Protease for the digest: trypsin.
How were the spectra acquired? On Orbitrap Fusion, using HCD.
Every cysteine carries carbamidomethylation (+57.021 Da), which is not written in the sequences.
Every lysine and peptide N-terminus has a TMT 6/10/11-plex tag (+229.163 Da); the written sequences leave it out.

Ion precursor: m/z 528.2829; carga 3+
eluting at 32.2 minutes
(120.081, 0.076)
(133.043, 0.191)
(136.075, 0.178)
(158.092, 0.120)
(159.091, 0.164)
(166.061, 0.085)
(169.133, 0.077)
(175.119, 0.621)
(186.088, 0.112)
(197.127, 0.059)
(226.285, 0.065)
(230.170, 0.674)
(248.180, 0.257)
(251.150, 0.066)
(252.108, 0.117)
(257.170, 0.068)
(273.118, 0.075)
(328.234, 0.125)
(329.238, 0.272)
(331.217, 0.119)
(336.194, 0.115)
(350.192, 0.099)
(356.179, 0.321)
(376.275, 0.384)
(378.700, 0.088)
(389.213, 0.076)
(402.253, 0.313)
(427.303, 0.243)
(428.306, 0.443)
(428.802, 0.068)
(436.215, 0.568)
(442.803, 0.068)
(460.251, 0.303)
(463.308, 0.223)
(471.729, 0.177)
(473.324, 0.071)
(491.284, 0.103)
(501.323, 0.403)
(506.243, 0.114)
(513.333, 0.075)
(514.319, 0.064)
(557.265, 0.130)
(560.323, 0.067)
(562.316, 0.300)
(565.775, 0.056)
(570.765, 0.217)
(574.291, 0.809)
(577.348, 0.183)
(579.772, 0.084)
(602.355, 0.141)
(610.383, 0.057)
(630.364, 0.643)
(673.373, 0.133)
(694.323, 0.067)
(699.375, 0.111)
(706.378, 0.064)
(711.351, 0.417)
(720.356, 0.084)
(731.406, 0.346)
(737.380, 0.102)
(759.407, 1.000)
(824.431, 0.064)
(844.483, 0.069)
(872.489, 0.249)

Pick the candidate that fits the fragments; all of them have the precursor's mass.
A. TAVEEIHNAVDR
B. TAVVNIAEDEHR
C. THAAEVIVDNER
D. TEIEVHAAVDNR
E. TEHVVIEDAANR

A

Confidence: 0.99
Assigned peaks: 158.092 y(1)-NH3, 175.119 y(1), 186.088 internal NA, 230.170 tag ion, 251.150 internal IH, 252.108 internal HN, 273.118 y(2)-NH3, 331.217 b(1), 356.179 y(6)++, 389.213 y(3), 402.253 b(2), 460.251 y(4), 473.324 a(3), 501.323 b(3), 557.265 y(5)-NH3, 574.291 y(5), 630.364 b(4), 694.323 y(6)-NH3, 711.351 y(6), 759.407 b(5), 824.431 y(7), 872.489 b(6)